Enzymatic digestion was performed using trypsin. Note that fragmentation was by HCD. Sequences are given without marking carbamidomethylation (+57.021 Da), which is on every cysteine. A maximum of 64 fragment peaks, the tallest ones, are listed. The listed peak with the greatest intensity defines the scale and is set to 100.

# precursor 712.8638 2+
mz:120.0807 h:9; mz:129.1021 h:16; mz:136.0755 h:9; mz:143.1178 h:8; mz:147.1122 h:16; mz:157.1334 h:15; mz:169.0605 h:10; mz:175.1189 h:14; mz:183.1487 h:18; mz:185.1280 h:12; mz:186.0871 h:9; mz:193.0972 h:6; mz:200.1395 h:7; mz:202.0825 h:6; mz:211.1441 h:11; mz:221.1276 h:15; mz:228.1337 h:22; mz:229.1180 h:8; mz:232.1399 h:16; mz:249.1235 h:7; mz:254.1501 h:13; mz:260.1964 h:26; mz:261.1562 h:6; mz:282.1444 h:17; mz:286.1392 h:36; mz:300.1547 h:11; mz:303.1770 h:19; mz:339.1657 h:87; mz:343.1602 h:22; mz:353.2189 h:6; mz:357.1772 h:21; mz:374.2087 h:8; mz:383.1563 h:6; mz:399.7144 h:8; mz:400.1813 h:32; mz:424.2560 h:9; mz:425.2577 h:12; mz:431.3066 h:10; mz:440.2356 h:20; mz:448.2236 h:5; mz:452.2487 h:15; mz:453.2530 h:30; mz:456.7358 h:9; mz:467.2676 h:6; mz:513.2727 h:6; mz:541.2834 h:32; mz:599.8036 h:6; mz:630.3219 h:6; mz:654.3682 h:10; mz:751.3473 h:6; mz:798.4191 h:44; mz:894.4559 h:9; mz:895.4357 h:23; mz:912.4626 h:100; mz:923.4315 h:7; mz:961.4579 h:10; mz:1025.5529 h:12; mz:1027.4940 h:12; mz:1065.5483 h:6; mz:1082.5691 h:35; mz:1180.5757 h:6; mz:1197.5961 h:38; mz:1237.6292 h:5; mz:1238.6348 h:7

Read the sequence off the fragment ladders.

Converting the precursor at m/z 712.8638 (2+) to neutral mass gives 1423.713 Da.

The y-ion series, read from the C-terminus, with a start of 19.018 (water plus a proton):
y1 175.1189: +156.1011 = R
y2 232.1399: +57.0210 = G
y3 303.1770: +71.0371 = A
y4 440.2356: +137.0586 = H
y5 541.2834: +101.0478 = T
y6 654.3682: +113.0848 = L/I
y8 798.4191: +144.0509 = a mass that would fit G + S
y9 912.4626: +114.0435 = N
y10 1025.5529: +113.0903 = L/I
y11 1082.5691: +57.0162 = G
y12 1197.5961: +115.0270 = D
MH+ - last y ion: 227.12 = a mass that would fit A + R, or L/I + N, or Q + V

Reading from the N-terminal end, the b series starts at a proton (1.007):
b2 228.1337: +227.1264 = a mass that would fit A + R, or L/I + N, or Q + V
b3 343.1602: +115.0265 = D
b4 400.1813: +57.0211 = G

That gives {227.1264}DGLN{144.0509}LTHAGR; these steps do not settle the rest. Read L as L or I.

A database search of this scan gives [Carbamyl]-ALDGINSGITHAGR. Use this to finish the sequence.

The gap of 227.1264 is [Carbamyl]-AL, calculated 227.127.
The gap of 144.0509 is SG, calculated 144.053.
Its calculated mass is 1423.717 Da, and the precursor gives 1423.713.

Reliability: very high, 99%
Peak annotations:
175.12: y1
200.14: a2
202.08: int. NS
228.13: b2
229.12: int. LD
232.14: y2
286.14: int. LDG
303.18: y3
343.16: b3
399.71: y8²⁺
400.18: b4
440.24: y4
448.22: y9-NH3²⁺
456.74: y9²⁺
541.28: y5
654.37: y6
798.42: y8
894.46: y9-H2O
895.44: y9-NH3
912.46: y9
1025.55: y10
1065.55: y11-NH3
1082.57: y11
1180.58: y12-NH3
1197.60: y12